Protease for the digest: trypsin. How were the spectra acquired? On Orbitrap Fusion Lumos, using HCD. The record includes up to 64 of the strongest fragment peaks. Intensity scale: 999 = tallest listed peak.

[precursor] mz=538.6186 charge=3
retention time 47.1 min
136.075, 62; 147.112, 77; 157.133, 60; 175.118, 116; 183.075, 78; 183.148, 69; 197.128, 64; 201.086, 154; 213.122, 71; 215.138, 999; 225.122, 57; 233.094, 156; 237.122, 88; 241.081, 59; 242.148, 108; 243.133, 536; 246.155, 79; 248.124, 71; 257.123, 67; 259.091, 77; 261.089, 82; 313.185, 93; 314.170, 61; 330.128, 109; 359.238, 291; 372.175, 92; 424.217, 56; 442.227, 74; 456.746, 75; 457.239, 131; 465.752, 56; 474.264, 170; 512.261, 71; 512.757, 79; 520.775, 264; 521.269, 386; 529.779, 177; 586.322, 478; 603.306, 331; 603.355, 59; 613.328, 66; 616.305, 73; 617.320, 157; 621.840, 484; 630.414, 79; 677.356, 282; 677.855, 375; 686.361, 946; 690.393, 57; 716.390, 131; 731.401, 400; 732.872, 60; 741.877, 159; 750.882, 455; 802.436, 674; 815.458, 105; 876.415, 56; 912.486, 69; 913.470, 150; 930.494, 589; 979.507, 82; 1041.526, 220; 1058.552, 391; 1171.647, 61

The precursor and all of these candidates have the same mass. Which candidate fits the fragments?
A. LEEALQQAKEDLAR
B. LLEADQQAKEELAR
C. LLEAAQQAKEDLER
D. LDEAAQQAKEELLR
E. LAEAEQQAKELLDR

LEEALQQAKEDLAR, option A. Number of matched b and y ions: 18 for A, 5 for B, 2 for C, 2 for D and 3 for E.

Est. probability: 0.99
Fragment assignments:
| m/z | ion |
|---|---|
| 175.118 | y1 |
| 183.075 | int. EA-H2O |
| 201.086 | int. EA |
| 215.138 | a2 |
| 225.122 | b2-H2O |
| 241.081 | int. EE-H2O |
| 242.148 | int. LQ |
| 243.133 | b2 |
| 246.155 | y2 |
| 257.123 | int. QQ |
| 259.091 | int. EE |
| 313.185 | int. ALQ |
| 314.170 | int. EAL |
| 330.128 | int. EEA |
| 359.238 | y3 |
| 372.175 | b3 |
| 442.227 | int. EALQ |
| 456.746 | y8-H2O++ |
| 457.239 | y4-NH3 |
| 465.752 | y8++ |
| 474.264 | y4 |
| 520.775 | y9-H2O++ |
| 521.269 | y9-NH3++ |
| 529.779 | y9++ |
| 586.322 | y10++ |
| 603.306 | y5 |
| 613.328 | y11-NH3++ |
| 621.840 | y11++ |
| 677.356 | y12-H2O++ |
| 677.855 | y12-NH3++ |
| 686.361 | y12++ |
| 731.401 | y6 |
| 741.877 | y13-H2O++ |
| 750.882 | y13++ |
| 802.436 | y7 |
| 912.486 | y8-H2O |
| 913.470 | y8-NH3 |
| 930.494 | y8 |
| 1041.526 | y9-NH3 |
| 1058.552 | y9 |
| 1171.647 | y10 |